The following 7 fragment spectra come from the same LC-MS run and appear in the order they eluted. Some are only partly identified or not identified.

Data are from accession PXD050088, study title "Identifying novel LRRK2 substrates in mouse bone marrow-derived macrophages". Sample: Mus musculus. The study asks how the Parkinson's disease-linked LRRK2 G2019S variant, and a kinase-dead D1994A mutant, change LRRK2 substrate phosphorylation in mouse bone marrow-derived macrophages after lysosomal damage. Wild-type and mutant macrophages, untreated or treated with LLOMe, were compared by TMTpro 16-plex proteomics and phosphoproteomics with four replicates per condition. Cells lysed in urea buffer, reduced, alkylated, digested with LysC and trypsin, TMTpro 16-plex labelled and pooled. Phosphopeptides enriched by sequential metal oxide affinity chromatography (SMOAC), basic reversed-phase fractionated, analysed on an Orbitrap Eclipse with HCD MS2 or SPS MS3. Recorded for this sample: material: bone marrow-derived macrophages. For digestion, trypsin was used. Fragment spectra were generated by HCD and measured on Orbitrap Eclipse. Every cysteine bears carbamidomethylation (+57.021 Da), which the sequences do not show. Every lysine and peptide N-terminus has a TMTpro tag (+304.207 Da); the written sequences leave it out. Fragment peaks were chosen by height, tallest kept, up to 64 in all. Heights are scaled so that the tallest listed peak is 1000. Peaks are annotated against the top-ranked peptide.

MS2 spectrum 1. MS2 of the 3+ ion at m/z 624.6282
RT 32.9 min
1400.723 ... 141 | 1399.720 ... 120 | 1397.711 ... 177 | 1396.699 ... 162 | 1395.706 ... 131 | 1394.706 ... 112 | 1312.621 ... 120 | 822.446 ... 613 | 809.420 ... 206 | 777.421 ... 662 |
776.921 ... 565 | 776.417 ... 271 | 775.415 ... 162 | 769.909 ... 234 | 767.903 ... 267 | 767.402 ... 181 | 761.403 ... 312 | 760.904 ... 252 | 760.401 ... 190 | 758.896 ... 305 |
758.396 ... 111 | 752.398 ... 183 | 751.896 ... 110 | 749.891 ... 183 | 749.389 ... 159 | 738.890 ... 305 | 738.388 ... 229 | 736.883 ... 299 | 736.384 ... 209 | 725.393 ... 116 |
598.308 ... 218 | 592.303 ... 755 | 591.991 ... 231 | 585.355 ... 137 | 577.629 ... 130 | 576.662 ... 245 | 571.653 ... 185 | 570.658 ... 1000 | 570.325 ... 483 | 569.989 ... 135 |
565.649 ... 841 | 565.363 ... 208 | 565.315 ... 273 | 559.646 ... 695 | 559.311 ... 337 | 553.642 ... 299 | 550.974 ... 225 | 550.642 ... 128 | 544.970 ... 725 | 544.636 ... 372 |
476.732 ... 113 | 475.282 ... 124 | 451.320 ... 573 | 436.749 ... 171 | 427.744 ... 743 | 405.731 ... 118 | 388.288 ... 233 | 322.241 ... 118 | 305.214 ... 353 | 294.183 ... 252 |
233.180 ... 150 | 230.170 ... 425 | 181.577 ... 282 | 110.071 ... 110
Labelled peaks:
822.45	y4
451.32	y1
305.21	tag ion
294.18	b3-H3PO4²⁺
565.36	y2
725.39	y3
476.73	b6-H3PO4²⁺
Top candidate: GS[Phospho]RPTS[Phospho]PCNK
Match confidence: 70%
Precursor neutral mass: 1870.863 Da

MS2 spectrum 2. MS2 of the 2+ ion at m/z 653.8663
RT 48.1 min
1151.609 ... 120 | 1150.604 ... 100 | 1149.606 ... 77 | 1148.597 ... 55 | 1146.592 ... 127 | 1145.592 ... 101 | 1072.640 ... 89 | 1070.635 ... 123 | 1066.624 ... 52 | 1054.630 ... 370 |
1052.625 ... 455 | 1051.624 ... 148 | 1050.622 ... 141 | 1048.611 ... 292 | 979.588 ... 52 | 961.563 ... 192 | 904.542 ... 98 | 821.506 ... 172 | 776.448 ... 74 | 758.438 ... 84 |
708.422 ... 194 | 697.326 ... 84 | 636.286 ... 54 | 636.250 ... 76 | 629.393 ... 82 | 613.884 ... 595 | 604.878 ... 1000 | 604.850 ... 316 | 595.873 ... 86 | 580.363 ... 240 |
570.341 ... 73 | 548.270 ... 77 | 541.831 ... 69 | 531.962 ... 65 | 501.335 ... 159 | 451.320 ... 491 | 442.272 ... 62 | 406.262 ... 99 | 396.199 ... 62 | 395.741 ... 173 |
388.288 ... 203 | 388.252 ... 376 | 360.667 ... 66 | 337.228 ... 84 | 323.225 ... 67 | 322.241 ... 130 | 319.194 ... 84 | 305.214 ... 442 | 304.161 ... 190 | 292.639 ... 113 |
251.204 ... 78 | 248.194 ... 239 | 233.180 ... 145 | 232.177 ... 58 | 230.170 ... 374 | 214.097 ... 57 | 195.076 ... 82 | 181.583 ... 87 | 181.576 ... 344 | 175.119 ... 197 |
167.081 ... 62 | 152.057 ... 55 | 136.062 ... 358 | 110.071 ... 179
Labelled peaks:
305.21	tag ion
175.12	y1
304.16	y2
406.26	b1
Top candidate: TQPITSAER
Match confidence: 25%
Precursor neutral mass: 1305.718 Da

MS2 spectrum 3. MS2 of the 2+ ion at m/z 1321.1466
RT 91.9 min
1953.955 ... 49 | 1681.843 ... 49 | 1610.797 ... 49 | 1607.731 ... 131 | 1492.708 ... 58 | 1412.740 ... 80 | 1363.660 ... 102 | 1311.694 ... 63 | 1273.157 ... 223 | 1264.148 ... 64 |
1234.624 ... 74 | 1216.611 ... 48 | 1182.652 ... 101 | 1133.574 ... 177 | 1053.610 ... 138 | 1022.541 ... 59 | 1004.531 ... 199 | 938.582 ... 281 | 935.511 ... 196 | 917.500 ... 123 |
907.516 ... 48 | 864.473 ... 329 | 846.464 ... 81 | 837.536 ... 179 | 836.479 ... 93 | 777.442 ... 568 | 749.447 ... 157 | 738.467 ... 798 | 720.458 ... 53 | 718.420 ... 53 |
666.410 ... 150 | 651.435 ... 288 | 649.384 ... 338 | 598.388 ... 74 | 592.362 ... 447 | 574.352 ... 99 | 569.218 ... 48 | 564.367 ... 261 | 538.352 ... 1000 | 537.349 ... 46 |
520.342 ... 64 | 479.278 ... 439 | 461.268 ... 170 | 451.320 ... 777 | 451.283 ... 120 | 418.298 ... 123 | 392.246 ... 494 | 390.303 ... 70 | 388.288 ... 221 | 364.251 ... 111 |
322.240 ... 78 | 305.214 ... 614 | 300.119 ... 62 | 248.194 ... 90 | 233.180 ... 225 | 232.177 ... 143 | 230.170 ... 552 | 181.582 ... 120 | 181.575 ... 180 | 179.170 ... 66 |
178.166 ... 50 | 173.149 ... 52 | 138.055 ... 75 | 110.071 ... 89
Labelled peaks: nothing assigned
Top candidate: none found
Precursor neutral mass: 2640.279 Da

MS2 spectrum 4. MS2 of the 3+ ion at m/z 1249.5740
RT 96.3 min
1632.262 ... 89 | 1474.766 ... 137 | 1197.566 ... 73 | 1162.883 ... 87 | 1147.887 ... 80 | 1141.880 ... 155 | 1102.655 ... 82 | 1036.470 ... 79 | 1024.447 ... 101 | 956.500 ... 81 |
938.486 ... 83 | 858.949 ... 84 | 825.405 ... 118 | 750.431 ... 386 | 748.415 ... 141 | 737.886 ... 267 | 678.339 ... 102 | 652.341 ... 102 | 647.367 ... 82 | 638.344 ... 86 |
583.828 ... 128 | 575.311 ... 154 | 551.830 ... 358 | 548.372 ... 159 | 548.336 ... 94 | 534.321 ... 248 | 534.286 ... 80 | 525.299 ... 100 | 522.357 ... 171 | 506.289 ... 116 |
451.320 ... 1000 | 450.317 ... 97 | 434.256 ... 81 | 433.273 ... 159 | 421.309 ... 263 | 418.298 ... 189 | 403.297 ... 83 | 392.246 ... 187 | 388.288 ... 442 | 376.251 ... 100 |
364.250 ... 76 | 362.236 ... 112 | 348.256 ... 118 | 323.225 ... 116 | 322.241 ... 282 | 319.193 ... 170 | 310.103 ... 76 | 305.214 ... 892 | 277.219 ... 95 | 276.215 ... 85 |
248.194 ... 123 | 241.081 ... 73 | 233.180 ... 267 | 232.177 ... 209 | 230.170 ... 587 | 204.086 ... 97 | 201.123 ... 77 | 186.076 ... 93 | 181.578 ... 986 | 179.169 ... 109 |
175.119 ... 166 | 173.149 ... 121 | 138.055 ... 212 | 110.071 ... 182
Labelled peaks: nothing assigned
Top candidate: unidentified
Precursor neutral mass: 3745.700 Da

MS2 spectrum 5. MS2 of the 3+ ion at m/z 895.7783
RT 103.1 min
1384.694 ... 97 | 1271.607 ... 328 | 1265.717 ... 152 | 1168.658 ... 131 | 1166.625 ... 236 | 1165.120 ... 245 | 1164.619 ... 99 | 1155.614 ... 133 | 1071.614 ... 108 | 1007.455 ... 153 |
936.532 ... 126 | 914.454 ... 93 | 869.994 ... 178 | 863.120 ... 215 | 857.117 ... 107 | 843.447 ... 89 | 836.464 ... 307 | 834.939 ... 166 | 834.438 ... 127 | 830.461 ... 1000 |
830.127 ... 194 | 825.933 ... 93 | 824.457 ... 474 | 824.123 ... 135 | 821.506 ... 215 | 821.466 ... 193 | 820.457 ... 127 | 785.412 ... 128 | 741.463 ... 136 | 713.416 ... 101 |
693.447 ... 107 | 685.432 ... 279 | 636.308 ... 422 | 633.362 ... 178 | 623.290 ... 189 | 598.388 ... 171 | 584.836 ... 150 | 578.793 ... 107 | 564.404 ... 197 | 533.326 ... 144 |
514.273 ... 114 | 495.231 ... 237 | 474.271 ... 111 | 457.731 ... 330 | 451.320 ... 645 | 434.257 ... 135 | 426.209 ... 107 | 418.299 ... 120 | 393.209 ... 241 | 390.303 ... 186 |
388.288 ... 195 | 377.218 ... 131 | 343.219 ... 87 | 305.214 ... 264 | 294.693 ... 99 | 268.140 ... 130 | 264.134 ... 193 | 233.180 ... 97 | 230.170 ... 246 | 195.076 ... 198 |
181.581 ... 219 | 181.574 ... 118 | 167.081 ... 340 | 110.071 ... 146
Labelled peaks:
451.32	y1
305.21	tag ion
393.21	b4²⁺
863.12	parent-H3PO4³⁺
564.40	y2
390.30	a1
110.07	imm(H)
533.33	b2
785.41	b4
418.30	b1
Top candidate: LDHDCSRY[Phospho]FSVIEDLK
Match confidence: 30%
Alternatives: LDHDCSRYFS[Phospho]VIEDLK 25%; LDHDCS[Phospho]RYFSVIEDLK 20%
Precursor neutral mass: 2684.313 Da

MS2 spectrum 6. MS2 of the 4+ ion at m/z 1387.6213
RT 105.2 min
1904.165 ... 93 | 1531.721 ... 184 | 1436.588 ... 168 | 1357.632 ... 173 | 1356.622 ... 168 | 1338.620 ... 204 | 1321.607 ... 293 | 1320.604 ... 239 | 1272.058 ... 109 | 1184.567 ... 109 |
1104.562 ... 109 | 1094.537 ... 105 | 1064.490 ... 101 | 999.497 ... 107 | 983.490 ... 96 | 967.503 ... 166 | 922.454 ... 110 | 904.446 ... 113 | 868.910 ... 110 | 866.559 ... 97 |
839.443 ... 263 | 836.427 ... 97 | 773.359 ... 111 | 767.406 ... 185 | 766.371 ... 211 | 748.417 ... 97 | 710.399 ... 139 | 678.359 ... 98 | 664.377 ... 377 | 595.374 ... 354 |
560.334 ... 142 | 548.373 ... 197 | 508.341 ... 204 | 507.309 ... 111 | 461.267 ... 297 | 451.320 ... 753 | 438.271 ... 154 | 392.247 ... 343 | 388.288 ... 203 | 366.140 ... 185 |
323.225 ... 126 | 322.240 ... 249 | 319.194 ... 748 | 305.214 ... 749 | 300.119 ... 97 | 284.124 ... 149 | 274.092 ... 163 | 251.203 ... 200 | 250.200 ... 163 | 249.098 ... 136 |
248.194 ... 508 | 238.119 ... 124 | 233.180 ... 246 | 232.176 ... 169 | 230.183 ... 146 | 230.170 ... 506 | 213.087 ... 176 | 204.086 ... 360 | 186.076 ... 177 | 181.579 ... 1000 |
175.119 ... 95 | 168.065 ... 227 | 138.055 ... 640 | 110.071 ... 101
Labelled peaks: nothing assigned
Top candidate: unknown
Precursor neutral mass: 5546.456 Da

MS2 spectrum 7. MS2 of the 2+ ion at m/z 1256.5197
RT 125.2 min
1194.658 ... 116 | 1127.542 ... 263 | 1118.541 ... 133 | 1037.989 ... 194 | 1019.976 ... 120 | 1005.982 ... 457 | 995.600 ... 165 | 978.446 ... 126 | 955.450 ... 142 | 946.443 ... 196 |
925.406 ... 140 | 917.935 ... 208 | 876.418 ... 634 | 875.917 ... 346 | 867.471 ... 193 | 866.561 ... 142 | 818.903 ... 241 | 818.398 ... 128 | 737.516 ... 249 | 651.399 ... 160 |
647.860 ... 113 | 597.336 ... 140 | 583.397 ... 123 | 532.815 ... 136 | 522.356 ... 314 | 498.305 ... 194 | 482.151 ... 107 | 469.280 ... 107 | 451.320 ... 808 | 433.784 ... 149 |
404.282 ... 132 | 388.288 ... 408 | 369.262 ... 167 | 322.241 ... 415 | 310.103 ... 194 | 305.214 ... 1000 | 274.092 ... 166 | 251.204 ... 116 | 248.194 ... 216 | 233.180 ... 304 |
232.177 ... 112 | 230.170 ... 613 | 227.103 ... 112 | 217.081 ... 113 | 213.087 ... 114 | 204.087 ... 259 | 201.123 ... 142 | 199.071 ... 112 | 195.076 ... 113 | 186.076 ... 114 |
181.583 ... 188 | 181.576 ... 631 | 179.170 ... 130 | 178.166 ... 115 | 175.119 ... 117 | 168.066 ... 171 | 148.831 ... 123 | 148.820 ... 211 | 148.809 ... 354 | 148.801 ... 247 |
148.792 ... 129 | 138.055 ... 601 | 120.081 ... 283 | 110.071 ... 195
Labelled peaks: nothing assigned
Top candidate: no reliable match
Precursor neutral mass: 2511.025 Da